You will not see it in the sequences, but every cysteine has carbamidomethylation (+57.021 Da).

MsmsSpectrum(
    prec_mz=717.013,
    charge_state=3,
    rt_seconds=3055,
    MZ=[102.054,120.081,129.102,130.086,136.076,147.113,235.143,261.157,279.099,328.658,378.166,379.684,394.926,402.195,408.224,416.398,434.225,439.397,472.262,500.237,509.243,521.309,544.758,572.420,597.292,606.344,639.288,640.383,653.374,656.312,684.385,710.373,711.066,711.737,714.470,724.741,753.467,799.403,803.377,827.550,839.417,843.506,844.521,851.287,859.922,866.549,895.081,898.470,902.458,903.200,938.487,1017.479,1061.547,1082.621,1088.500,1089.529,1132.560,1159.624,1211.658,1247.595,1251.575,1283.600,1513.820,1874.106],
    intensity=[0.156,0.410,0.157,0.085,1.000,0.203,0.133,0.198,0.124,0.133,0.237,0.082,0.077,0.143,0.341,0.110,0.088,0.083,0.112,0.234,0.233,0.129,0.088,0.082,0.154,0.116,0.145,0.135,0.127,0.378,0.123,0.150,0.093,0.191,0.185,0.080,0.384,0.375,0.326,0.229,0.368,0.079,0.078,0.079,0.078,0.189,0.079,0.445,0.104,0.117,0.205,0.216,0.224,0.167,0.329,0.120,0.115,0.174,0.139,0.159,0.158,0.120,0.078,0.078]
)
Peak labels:
147.113  y1
261.157  y2
408.224  y3
521.309  y4
799.403  y6
898.470  y7
1061.547  y8
1132.560  y9
1247.595  y10
656.312  b5
328.658  b5(2+)
803.377  b6
402.195  b6(2+)
902.458  b7
1017.479  b8
509.243  b8(2+)
1088.500  b9
544.758  b9(2+)
1251.575  b10
129.102  y1-H2O
130.086  y1-NH3
639.288  b5-NH3
500.237  b8-H2O(2+)
279.099  internal DY
378.166  internal YVD
102.054  immonium E
120.081  immonium F
136.076  immonium Y
Match: QNRQEFVDAYVDYIFNK
Match confidence: confident
Modified residues: none
Chemical formula: C98H141N25O30
Monoisotopic mass: 2148.0276 Da
Matched intensity: 58%
Backbone bonds with an ion: 11 of 16
Organism: Homo sapiens

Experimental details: The sample was prepared from Homo sapiens. The proteins were cleaved with trypsin. The experiment used HCD for fragmentation.